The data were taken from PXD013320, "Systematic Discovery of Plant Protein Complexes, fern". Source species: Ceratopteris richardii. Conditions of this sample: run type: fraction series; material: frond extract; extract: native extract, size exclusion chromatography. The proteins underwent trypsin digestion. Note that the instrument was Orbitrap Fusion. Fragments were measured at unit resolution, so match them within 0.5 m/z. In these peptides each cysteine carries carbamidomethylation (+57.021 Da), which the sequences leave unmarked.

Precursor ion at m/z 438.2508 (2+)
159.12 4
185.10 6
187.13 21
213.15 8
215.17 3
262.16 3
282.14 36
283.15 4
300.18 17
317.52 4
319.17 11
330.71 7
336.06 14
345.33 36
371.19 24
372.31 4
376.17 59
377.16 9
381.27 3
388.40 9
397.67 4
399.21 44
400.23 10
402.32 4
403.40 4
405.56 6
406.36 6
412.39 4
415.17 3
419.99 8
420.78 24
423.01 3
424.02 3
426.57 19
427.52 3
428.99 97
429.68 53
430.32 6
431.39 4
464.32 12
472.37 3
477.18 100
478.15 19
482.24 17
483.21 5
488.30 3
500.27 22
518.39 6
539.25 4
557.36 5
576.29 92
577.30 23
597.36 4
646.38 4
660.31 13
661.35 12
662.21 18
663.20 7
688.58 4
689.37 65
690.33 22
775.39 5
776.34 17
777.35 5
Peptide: VSIVTGGSR (99%)
Mods: none
Share of listed intensity explained: 72%
Bond coverage: 7 of 8
Taxon: Ceratopteris richardii
Neutral mass: 874.487 Da
Marked peaks: a2 at 159.12; b2 at 187.13; y2 at 262.16; b3-H2O at 282.14; b3 at 300.18; y3 at 319.17; y7 2+ at 345.33; a4 at 371.19; y4 at 376.17; y4 isotope at 377.16; b4-H2O at 381.27; b4 at 399.21; b4 isotope at 400.23; precursor-H2O 2+ at 428.99; y5 at 477.18; y5 isotope at 478.15; b5-H2O at 482.24; b5-H2O isotope at 483.21; b5 at 500.27; b6-H2O at 539.25; b6 at 557.36; y6 at 576.29; y6 isotope at 577.30; y7 at 689.37; y7 isotope at 690.33; y8 at 776.34; y8 isotope at 777.35